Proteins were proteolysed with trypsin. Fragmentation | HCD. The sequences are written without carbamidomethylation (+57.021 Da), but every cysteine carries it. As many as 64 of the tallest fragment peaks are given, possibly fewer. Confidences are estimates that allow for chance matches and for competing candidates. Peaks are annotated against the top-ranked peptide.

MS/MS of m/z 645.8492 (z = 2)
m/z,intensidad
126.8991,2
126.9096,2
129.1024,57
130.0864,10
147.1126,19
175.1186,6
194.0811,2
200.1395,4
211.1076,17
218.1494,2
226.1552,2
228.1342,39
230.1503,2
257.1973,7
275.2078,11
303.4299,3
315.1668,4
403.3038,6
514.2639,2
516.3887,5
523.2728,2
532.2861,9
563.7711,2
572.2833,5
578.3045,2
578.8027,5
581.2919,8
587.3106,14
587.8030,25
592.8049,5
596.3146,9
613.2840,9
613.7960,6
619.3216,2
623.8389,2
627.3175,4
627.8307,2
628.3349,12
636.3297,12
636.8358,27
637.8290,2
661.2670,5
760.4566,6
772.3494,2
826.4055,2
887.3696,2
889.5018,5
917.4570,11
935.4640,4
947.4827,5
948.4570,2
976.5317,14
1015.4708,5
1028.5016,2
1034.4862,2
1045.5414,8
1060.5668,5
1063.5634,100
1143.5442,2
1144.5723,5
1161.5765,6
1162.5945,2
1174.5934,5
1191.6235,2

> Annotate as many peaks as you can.
147.1126 (y1) | 275.2078 (y2) | 403.3038 (y3) | 516.3887 (y4) | 760.4566 (y6) | 889.5018 (y7) | 976.5317 (y8) | 1063.5634 (y9) | 532.2861 (y9^2+) | 1191.6235 (y10) | 596.3146 (y10^2+) | 228.1342 (b2) | 315.1668 (b3) | 129.1024 (y1-H2O) | 130.0864 (y1-NH3) | 257.1973 (y2-H2O) | 1174.5934 (y10-NH3) | 587.3106 (y10-H2O^2+) | 587.8030 (y10-NH3^2+) | 211.1076 (b2-NH3) | 200.1395 (a2)

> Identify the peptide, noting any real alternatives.
VQSSEDELKKK (0.99)

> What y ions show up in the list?
y1, y2, y3, y4, y6, y7, y8, y9 and y10.

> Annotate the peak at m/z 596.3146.
m/z 596.3146 is y10^2+: the last 10 residues (QSSEDELKKK), charge 2+.

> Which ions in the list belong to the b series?
b2 and b3.

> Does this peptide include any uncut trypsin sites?
2, namely after K9 and K10.